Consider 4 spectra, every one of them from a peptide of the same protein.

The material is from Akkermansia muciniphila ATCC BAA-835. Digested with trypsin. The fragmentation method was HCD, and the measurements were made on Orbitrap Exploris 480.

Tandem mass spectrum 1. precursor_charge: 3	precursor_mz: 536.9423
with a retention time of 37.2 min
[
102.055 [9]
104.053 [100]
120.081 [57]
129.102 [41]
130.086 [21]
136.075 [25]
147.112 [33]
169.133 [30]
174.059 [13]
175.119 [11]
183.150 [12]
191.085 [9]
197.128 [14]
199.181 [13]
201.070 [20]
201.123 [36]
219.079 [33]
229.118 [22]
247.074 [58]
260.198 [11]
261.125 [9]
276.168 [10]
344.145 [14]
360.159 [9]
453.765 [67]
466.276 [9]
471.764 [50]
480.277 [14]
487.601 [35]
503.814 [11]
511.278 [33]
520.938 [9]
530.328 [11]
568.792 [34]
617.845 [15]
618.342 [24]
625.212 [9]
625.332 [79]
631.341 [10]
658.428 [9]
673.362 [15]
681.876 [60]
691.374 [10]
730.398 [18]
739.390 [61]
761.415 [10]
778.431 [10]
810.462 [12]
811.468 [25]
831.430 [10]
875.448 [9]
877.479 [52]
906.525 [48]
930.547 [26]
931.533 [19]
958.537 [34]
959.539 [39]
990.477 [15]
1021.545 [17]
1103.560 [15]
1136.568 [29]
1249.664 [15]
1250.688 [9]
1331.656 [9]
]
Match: MDILDDPVRMYLK (secure)
Fragment annotation: 104.053 (M immonium), 129.102 (y1-H2O), 130.086 (y1-NH3), 136.075 (Y immonium), 147.112 (y1), 169.133 (int. PV-CO), 197.128 (int. PV), 201.123 (int. DI-CO), 219.079 (a2), 229.118 (int. DI), 247.074 (b2), 260.198 (y2), 344.145 (int. LDD), 360.159 (b3), 453.765 (y7^2), 511.278 (y8^2), 568.792 (y9^2), 625.332 (y10^2), 673.362 (y11-NH3^2), 681.876 (y11^2), 739.390 (y12^2), 906.525 (y7), 1021.545 (y8), 1136.568 (y9), 1249.664 (y10)

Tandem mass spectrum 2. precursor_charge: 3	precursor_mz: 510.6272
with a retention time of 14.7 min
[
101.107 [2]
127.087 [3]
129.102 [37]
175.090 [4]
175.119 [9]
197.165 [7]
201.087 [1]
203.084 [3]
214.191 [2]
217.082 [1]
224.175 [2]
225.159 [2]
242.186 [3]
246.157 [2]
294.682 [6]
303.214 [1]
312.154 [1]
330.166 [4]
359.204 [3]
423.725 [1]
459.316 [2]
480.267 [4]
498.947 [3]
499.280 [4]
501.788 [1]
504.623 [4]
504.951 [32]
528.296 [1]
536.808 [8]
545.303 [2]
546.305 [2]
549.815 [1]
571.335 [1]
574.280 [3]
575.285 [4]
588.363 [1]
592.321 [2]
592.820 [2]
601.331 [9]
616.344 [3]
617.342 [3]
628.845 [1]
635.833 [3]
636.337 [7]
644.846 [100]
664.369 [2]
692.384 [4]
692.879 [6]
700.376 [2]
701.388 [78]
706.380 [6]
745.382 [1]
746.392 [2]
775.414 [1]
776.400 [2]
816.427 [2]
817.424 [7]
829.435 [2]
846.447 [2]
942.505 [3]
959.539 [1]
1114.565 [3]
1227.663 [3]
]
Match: KLSEILEEERKR (secure)
Fragment annotation: 101.107 (a1), 175.119 (y1), 214.191 (a2), 217.082 (int. SE), 224.175 (b2-H2O), 225.159 (b2-NH3), 242.186 (b2), 294.682 (y4^2), 303.214 (y2), 312.154 (int. LSE-H2O), 330.166 (int. LSE), 359.204 (y5^2), 423.725 (y6^2), 459.316 (y3), 480.267 (y7^2), 504.623 (p-H2O^3), 504.951 (p-NH3^3), 528.296 (y8-NH3^2), 536.808 (y8^2), 588.363 (y4), 592.321 (y9-H2O^2), 592.820 (y9-NH3^2), 601.331 (y9^2), 636.337 (y10-NH3^2), 644.846 (y10^2), 692.384 (y11-H2O^2), 692.879 (y11-NH3^2), 700.376 (y5-NH3), 701.388 (y11^2), 846.447 (y6), 942.505 (b8), 1227.663 (b10)

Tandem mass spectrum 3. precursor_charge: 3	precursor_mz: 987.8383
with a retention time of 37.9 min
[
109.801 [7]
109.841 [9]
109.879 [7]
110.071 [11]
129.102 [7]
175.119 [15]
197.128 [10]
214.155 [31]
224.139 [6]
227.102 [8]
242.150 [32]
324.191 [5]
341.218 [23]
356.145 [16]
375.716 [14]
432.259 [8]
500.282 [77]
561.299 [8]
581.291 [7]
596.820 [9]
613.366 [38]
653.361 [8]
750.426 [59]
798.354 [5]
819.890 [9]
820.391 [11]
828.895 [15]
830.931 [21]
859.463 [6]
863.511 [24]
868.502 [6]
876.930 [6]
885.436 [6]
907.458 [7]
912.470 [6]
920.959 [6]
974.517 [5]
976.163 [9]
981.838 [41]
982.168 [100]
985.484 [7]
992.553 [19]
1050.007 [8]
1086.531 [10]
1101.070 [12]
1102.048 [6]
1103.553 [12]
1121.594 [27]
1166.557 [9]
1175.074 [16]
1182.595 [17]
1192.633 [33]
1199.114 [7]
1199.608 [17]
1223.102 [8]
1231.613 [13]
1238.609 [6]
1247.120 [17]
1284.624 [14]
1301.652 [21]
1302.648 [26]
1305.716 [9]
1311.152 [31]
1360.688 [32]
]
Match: QLVQEYGREPTPEEIAEEIHLPVER (secure)
Fragment annotation: 110.071 (H immonium), 175.119 (y1), 197.128 (int. PV), 214.155 (a2), 224.139 (b2-H2O), 227.102 (int. EP), 242.150 (b2), 324.191 (b3-NH3), 341.218 (b3), 356.145 (int. PEE), 375.716 (y6^2), 432.259 (y7^2), 500.282 (y4), 561.299 (y9^2), 581.291 (b5-NH3), 596.820 (y10^2), 613.366 (y5), 653.361 (y11^2), 750.426 (y6), 819.890 (b14-H2O^2), 820.391 (b14-NH3^2), 828.895 (b14^2), 830.931 (y14^2), 863.511 (y7), 876.930 (b15-NH3^2), 885.436 (b15^2), 907.458 (y23^3), 920.959 (b16^2), 981.838 (p-H2O^3), 982.168 (p-NH3^3), 985.484 (b17^2), 992.553 (y8), 1050.007 (b18^2), 1086.531 (b9-NH3), 1101.070 (y19^2), 1103.553 (b9), 1121.594 (y9), 1166.557 (b20-NH3^2), 1175.074 (b20^2), 1182.595 (y20^2), 1192.633 (y10), 1223.102 (b21-NH3^2), 1231.613 (b21^2), 1238.609 (y21-NH3^2), 1247.120 (y21^2), 1284.624 (b11-NH3), 1301.652 (b11), 1302.648 (b11 isotope), 1305.716 (y11), 1311.152 (y22^2), 1360.688 (y23^2)

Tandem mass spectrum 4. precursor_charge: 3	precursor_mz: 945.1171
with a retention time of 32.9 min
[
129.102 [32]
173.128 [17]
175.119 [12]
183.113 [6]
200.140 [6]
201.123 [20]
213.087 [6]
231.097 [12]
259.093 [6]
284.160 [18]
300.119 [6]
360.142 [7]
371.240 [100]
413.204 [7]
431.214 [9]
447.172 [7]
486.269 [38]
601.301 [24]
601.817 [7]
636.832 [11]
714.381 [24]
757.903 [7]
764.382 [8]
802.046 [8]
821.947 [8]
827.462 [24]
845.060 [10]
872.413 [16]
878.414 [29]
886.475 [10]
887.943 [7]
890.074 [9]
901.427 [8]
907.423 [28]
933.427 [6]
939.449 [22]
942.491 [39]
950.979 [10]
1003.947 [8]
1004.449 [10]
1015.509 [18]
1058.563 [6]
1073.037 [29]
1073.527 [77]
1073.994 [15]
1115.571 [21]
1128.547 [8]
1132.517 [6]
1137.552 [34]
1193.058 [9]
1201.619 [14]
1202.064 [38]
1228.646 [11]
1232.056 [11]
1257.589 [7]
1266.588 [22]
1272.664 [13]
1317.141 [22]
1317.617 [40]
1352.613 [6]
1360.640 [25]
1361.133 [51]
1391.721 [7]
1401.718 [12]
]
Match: ISTEEEDEEEKLEAKMDILDDPVR (secure)
Fragment annotation: 173.128 (a2), 175.119 (y1), 183.113 (b2-H2O), 200.140 (int. AK), 201.123 (b2), 213.087 (int. DP), 231.097 (int. TE), 259.093 (int. EE), 284.160 (b3-H2O), 360.142 (int. TEE), 371.240 (y3), 413.204 (b4-H2O), 431.214 (b4), 447.172 (int. STEE), 486.269 (y4), 601.301 (y5), 636.832 (y11^2), 714.381 (y6), 757.903 (y13^2), 821.947 (y14^2), 827.462 (y7), 878.414 (y22^3), 886.475 (y15^2), 907.423 (y23^3), 939.449 (p-NH3^3), 942.491 (y8), 950.979 (y16^2), 1003.947 (b17^2), 1004.449 (b17^2 isotope), 1015.509 (y17^2), 1073.037 (y18^2), 1073.527 (y9), 1128.547 (y19-H2O^2), 1137.552 (y19^2), 1193.058 (y20-H2O^2), 1201.619 (y10), 1202.064 (y20^2), 1232.056 (b21^2), 1257.589 (y21-H2O^2), 1266.588 (y21^2), 1272.664 (y11), 1360.640 (y23^2), 1361.133 (y23^2 isotope), 1401.718 (y12)

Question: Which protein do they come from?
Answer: RNA polymerase sigma factor SigA (sigA, B2UM02).

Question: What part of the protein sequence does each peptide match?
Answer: KLSEILEEERKR (131-142), ISTEEEDEEEKLEAKMDILDDPVR (222-245), MDILDDPVRMYLK (237-249), QLVQEYGREPTPEEIAEEIHLPVER (541-565).

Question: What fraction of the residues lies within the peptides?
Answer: The protein has 688 residues and they cover 65 of them (9%).